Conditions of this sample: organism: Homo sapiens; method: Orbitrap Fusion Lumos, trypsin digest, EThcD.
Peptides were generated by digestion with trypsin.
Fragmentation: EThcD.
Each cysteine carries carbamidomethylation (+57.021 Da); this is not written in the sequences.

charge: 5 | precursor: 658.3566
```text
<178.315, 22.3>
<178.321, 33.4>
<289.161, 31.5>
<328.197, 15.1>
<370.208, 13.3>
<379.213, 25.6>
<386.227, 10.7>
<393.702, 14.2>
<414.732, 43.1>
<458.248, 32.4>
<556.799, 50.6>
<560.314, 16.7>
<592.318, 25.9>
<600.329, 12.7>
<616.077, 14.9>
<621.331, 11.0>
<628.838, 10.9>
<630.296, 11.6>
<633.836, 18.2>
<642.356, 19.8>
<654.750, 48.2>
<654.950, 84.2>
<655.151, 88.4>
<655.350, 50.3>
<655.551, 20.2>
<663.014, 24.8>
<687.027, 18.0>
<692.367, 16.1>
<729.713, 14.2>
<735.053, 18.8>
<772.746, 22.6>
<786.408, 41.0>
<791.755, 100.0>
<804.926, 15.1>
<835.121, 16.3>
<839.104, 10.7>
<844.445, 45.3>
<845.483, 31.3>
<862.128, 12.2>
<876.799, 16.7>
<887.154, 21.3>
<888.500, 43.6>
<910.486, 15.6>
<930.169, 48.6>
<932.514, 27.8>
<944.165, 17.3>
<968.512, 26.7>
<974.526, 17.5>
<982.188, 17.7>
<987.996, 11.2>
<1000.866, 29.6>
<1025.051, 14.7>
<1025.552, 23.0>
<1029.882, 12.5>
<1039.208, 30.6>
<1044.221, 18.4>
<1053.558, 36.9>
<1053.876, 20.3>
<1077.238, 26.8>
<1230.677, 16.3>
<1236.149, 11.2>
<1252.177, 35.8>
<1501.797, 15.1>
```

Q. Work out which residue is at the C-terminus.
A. Arginine, R.

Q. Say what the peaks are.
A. {"y10++": 600.329, "y11++": 628.838, "y19+++": 692.367, "y20+++": 735.053, "y21+++": 772.746, "y22+++": 791.755, "y24+++": 844.445, "z3": 386.227, "z5": 630.296, "z6++": 393.702, "z9++": 556.799, "z10++": 592.318, "z19+++": 687.027, "z20+++": 729.713, "z24+++": 839.104, "z25+++": 876.799, "z27+++": 944.165, "z29+++": 1000.866, "z30+++": 1039.208, "b7++": 379.213, "b8++": 414.732, "b9++": 458.248, "c2": 289.161, "c5": 560.314, "c8": 845.483, "c9": 932.514, "c12": 1230.677, "c19++": 974.526, "c20++": 1025.051, "c21++": 1053.558, "c25++": 1252.177, "c25+++": 835.121, "c26+++": 887.154, "c27+++": 930.169, "c28+++": 968.512, "c30+++": 1044.221, "b7-H2O++": 370.208, "parent-H2O^5": 654.750, "parent-NH3^5": 654.950, "parent-NH3^5 isotope": 655.151, "parent-NH3^5 2nd isotope": 655.350, "parent-NH3^5 3rd isotope": 655.551, "c20++ isotope": 1025.552}

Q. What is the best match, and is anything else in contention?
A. RDGITTLASGLQFEVLTAGTGAKPTREDQVR
Confidence: 90%

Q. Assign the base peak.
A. m/z 791.755, ion y22+++, the last 22 residues (GLQFEVLTAGTGAKPTREDQVR), charge 3+.

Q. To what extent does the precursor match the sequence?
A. Error +6.0 ppm vs. calculated m/z 658.3527.

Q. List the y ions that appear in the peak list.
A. y10, y11, y19, y20, y21, y22 and y24.